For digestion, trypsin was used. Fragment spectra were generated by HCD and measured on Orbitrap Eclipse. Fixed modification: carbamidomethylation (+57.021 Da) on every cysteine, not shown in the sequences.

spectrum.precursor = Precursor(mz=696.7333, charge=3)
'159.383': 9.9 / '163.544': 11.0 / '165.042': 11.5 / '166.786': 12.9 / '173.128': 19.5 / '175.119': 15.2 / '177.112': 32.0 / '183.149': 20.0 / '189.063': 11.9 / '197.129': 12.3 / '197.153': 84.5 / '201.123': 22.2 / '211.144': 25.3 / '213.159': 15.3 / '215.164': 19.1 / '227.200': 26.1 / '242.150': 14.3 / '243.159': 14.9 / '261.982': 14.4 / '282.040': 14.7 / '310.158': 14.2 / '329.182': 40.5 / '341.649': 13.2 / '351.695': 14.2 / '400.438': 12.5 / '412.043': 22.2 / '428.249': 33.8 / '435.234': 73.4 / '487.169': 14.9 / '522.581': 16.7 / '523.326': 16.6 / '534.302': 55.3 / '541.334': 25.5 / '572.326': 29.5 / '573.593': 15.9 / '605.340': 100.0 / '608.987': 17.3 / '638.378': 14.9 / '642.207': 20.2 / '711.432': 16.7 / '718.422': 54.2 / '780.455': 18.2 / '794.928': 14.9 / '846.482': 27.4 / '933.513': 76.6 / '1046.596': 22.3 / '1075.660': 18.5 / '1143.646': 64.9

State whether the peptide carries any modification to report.
No, none to report.

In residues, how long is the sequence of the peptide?
Its length is 19 residues.

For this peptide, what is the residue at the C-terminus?
Arginine, R.

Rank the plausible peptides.
SLQVLLGSFPISQLAVPYR (99%)

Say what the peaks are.
y1 175.119 | y3 435.234 | y4 534.302 | y5 605.340 | y6 718.422 | y7 846.482 | y8 933.513 | y9 1046.596 | y10 1143.646 | y10 2+ 572.326 | b2 201.123 | b3 329.182 | b4 428.249 | b5 541.334 | b7 711.432 | b5-H2O 523.326 | b8-H2O 780.455 | a2 173.128 | internal PI-CO 183.149 | internal VP 197.129 | internal PI 211.144 | internal VL 213.159 | internal LQ 242.150

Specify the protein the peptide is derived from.
Guanine nucleotide-binding protein-like 1 (Ns4, Q9VIJ9), residues 396 to 414.

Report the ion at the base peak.
The peak at m/z 605.340 belongs to y5, i.e. the last 5 residues (AVPYR), charge 1+.